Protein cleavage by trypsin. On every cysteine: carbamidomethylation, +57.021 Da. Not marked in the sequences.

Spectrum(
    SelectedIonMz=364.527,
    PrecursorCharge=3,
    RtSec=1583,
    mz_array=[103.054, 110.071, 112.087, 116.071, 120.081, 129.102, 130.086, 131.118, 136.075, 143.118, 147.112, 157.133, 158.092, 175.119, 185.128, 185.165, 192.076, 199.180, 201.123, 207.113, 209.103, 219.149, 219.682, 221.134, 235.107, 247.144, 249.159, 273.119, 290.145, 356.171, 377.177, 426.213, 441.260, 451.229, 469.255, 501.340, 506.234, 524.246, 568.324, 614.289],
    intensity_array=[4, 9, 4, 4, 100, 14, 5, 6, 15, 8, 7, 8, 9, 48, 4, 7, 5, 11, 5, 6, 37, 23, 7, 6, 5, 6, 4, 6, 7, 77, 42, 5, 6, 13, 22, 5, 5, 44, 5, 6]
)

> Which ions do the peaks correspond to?
ion	m/z
F immonium	120.081
b3	356.171
y1	175.119
y4	524.246
y3	377.177
b2	209.103
int VF-CO	219.149
b4	469.255
H immonium	110.071
y1-NH3	158.092
y2	290.145
y2-NH3	273.119
a4	441.260
int FS-CO	207.113
int VF	247.144
y4-H2O	506.234
b5	568.324
int FS	235.107
R-NH3 immonium	112.087

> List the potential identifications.
#1 AHFIVFSDR, secure, 99%

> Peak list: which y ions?
y1, y2, y3 and y4.

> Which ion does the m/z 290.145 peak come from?
m/z 290.145 is identified as y2, representing the last 2 residues (DR), charge 1+.

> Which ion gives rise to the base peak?
m/z 120.081, ion F immonium, the immonium ion of phenylalanine.

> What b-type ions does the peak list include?
b2, b3, b4 and b5.